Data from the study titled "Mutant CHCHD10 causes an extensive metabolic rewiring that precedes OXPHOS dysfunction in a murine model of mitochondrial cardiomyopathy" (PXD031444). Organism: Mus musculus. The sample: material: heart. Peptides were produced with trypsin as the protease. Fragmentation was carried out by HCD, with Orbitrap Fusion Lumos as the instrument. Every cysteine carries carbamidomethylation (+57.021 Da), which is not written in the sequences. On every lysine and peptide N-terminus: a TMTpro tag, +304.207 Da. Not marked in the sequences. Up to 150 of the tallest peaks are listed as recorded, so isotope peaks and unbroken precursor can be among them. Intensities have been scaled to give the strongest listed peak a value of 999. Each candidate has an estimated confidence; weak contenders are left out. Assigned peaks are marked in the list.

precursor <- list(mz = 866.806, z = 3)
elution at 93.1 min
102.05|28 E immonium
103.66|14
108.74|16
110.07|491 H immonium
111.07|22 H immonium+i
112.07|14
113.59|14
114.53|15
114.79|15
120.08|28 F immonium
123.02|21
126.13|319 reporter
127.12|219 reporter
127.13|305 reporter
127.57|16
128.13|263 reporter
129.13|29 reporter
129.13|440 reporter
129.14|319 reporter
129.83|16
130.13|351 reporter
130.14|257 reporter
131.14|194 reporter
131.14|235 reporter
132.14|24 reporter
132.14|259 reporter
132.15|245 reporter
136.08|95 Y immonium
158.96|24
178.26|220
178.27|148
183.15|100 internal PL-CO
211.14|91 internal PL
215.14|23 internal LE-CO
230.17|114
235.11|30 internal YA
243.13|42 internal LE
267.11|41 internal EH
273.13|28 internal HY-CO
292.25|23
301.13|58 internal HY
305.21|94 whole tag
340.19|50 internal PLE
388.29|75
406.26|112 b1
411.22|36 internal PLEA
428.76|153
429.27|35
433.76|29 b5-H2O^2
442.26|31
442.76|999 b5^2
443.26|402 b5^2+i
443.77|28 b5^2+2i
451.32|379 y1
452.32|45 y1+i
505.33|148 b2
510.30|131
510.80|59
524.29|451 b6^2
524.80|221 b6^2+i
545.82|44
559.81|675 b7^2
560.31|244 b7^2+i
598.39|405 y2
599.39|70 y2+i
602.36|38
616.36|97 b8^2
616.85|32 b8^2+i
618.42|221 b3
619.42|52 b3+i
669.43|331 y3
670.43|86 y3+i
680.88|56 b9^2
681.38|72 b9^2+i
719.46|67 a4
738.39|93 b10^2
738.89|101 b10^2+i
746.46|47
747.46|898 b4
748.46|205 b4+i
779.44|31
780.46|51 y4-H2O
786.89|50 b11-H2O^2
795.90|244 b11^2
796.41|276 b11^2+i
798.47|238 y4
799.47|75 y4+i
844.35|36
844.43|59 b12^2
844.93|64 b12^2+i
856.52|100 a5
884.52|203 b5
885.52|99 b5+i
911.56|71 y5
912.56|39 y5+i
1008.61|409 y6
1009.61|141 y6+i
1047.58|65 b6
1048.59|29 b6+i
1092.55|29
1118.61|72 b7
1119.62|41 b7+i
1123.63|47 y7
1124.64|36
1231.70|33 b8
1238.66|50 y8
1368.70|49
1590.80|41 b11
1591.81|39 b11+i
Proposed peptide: TVLEHYALEDDPLEAFK
Conf.: very high, 99%
Other candidates: none
Modifications: only the fixed ones
Molecular formula: C107[13C]14H186N22[15N]4O36
Intensity explained: 90%
Bond coverage: 16 of 16
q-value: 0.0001
Protein: Mitochondrial import inner membrane translocase subunit TIM50 (Timm50, Q9D880)
Residues: 296-312
Species: Mus musculus
Residues whose order the peaks leave open: none